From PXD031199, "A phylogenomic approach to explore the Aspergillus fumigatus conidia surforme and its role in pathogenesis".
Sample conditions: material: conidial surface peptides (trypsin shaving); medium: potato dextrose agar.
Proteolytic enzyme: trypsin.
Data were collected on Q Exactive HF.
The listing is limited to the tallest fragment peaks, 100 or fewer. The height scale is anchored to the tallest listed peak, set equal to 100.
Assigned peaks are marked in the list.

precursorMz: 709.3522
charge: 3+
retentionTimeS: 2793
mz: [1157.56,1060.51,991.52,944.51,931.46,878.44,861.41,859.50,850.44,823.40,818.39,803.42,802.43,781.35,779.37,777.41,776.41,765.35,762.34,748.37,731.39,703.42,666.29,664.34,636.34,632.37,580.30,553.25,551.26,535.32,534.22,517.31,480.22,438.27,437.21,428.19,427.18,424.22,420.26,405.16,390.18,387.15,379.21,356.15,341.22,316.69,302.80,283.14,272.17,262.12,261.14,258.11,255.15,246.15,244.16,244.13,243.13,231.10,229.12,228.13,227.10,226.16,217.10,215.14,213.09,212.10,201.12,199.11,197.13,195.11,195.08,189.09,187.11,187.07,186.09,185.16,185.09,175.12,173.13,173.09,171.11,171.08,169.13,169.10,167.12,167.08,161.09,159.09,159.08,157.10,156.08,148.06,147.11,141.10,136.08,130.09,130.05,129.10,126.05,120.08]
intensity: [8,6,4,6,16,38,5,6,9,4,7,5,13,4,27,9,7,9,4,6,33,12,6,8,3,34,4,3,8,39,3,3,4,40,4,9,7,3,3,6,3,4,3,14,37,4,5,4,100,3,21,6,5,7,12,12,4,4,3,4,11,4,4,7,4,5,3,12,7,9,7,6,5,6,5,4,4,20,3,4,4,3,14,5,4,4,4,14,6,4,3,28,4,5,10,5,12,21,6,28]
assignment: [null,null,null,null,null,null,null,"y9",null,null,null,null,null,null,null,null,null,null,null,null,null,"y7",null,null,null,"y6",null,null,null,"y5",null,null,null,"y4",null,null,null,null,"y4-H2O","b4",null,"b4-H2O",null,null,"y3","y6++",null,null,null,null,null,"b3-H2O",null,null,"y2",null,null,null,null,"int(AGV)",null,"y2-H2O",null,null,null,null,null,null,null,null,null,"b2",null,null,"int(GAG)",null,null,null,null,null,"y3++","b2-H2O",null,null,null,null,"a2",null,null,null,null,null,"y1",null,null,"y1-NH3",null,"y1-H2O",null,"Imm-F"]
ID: TSSEIANSFSDGAGVAPPPPPK
Estimated probability: 0.90
Modifications: none
Calculated mass: 2125.0328 Da
Precursor mass error: +0.9 ppm
Share of listed intensity explained: 29%
Cleavages seen: 10 of 21
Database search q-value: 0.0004
Neutral mass: 2125.035 Da
Stretches of unproven order: T1-S2, S3-E4, I5-A13, G14-V15
Probable second peptide in the scan: FNPEEAPSGMIAR/2 at m/z 709.84, with y1 175.12, y2 246.15, b2 262.12, y7 731.39, y9 931.46, y10 1060.51, y11 1157.56